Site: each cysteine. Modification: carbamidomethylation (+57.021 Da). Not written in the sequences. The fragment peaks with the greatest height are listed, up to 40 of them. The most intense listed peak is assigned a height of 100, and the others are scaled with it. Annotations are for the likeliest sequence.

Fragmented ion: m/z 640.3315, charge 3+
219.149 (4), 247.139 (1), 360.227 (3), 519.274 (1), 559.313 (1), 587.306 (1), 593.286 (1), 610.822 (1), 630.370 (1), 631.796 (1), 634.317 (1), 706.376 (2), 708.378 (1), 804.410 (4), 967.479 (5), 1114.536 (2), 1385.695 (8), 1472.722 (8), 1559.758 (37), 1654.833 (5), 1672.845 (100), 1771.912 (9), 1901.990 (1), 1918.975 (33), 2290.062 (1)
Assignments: 519.274 [y4], 804.410 [y7], 967.479 [y8], 1114.536 [y9], 1385.695 [y11], 1472.722 [y12], 1559.758 [y13], 1672.845 [y14], 1771.912 [y15], 247.139 [b2], 360.227 [b3], 1654.833 [y14-H2O], 219.149 [a2], 634.317 [precursor-H2O^3], 1918.975 [precursor]
Plausible peptides: {"FVLSSGK(hib)FYGDLEKDK": "highly likely"}
PTMs: hydroxyisobutyrylation on K7; Matched intensity: 95%; Backbone bonds with an ion: 9 of 15; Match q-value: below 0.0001; Taxon: Mus musculus; Observed mass: 1917.973 Da; Residues whose order the peaks leave open: G6-K7, G10-L12, E13-K16

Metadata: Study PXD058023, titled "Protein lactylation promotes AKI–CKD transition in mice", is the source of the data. The sample analysed here came from Mus musculus. Peptides were produced with trypsin as the protease. The instrument was timsTOF Pro. Fragments with a clear isotope pattern were recalculated as singly charged ions.